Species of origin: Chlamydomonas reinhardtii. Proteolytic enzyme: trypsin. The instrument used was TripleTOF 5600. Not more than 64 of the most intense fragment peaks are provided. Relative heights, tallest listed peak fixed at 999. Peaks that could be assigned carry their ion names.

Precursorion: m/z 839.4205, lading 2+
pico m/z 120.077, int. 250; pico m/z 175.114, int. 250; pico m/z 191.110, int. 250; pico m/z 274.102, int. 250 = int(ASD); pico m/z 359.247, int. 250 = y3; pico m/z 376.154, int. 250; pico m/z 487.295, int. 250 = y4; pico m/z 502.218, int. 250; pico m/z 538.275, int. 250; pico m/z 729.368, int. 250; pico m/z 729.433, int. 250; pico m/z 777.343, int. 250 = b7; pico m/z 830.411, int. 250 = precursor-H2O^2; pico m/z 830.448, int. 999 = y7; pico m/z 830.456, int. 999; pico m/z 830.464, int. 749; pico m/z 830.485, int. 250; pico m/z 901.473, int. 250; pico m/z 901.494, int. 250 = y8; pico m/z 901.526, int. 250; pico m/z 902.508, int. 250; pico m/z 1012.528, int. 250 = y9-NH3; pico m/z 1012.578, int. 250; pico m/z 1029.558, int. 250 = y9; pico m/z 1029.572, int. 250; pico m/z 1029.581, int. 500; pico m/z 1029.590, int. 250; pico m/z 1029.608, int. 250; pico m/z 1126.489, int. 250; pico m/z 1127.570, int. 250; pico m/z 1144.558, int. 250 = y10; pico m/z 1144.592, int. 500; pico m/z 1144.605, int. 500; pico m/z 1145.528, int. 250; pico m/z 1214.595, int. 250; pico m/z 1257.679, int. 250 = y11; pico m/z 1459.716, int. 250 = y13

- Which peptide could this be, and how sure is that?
  FASDLDQATQNQLAR
Assignment confidence: 0.99
Competing matches: none close

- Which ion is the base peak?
  The m/z 830.448 peak is y7, meaning the last 7 residues (TQNQLAR), charge 1+.